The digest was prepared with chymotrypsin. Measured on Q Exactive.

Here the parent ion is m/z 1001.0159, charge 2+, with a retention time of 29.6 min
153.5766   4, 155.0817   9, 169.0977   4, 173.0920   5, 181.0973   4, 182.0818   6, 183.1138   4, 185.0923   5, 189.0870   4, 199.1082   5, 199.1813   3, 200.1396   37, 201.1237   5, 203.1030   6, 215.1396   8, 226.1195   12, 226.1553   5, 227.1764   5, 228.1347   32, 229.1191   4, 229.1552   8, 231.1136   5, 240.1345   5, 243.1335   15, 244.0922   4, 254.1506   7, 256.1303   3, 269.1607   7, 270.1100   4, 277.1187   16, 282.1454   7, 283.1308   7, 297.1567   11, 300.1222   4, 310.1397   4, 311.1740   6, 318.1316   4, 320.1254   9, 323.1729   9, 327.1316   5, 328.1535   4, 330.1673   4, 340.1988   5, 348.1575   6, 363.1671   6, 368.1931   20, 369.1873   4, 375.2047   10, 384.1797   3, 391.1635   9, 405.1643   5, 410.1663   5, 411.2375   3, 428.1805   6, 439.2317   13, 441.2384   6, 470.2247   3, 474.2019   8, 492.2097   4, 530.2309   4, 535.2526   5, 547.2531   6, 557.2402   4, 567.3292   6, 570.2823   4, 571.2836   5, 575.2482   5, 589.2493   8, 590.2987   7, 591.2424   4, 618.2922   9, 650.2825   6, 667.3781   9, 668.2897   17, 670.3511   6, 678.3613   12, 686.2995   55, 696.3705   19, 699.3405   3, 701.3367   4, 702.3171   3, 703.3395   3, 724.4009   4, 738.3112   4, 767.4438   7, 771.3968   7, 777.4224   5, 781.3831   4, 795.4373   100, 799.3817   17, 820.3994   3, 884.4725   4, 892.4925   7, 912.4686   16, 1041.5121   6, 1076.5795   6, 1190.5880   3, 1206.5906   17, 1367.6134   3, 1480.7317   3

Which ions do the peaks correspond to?
1206.5906 = y11 | 226.1195 = b3 | 297.1567 = b4 | 368.1931 = b5 | 439.2317 = b6 | 567.3292 = b7 | 696.3705 = b8 | 795.4373 = b9 | 892.4925 = b10 | 1076.5795 = b12 | 1480.7317 = b16 | 277.1187 = y2-H2O | 678.3613 = b8-H2O | 777.4224 = b9-H2O | 269.1607 = a4 | 340.1988 = a5 | 411.2375 = a6 | 767.4438 = a9 | 240.1345 = internal-PAA | 282.1454 = internal-PPS | 300.1222 = internal-TTD-H2O | 311.1740 = internal-PAAA | 318.1316 = internal-TTD | 330.1673 = internal-TDL | 405.1643 = internal-STTD | 470.2247 = internal-PPSST | 589.2493 = internal-PSSTTD

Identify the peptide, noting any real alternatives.
1. AGPAAAKEVPPSSTTDLIEF, probability 99%

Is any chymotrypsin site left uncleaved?
1 altogether: after L17.

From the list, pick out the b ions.
b3, b4, b5, b6, b7, b8, b9, b10, b12 and b16.